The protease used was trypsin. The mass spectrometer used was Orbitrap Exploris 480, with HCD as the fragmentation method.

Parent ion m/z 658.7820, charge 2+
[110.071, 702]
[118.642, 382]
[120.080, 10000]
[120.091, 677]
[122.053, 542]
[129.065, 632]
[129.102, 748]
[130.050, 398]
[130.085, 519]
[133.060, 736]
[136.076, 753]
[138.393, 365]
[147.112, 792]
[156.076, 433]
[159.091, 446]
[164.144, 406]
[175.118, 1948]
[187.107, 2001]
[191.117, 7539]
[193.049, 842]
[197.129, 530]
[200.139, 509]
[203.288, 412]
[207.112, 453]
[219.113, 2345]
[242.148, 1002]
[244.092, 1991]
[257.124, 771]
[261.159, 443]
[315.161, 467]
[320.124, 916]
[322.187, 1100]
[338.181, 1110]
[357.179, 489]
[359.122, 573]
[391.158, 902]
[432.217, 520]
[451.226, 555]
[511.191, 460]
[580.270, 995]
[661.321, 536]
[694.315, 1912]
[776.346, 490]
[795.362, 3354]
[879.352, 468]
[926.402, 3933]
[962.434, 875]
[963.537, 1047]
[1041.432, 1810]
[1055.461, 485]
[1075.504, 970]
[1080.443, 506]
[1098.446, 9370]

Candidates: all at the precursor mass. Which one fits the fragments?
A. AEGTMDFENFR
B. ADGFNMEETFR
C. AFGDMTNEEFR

C: AFGDMTNEEFR. Series b and y, matched ions: 2 for A, 5 for B and 11 for C.

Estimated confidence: high, 99%
Matched peaks: 120.080 (immonium F) | 175.118 (y1) | 191.117 (a2) | 219.113 (b2) | 244.092 (int NE) | 320.124 (int FGD) | 322.187 (y2) | 391.158 (b4) | 451.226 (y3) | 580.270 (y4) | 694.315 (y5) | 795.362 (y6) | 926.402 (y7) | 1041.432 (y8) | 1080.443 (y9-H2O) | 1098.446 (y9)